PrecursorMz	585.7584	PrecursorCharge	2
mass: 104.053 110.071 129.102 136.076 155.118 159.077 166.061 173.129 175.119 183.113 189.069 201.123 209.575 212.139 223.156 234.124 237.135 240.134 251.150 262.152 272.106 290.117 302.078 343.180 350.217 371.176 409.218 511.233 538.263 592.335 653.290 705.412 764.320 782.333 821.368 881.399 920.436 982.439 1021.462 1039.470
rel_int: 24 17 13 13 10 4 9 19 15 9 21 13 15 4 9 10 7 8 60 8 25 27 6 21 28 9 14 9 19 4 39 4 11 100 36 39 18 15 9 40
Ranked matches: {"MGTVEDEFSR": 0.99}
Modified residues: none | Chemical formula: C48H75N13O19S | Theoretical neutral mass: 1169.5023 Da | Matched intensity: 62% | Neutral mass: 1169.502 Da | Residues the ladder does not order: none
Matched peaks:
y1	175.119
y2	262.152
y3	409.218
y4	538.263
y5	653.290
y6	782.333
y7	881.399
y8	982.439
y9	1039.470
b2	189.069
b3	290.117
y6-H2O	764.320
y9-H2O	1021.462
y9-H2O++	511.233
b3-H2O	272.106
b4-H2O	371.176
int(GT)	159.077
int(TV-CO)	173.129
int(TV-H2O)	183.113
int(TV)	201.123
Imm-M	104.053

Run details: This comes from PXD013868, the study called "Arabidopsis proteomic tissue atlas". The sample was sourced from Arabidopsis thaliana. Recorded for this sample: strain: Columbia-0; genotype: wild type. Enzyme used for proteolysis: trypsin. Fragmentation by HCD; spectra measured on Q Exactive HF.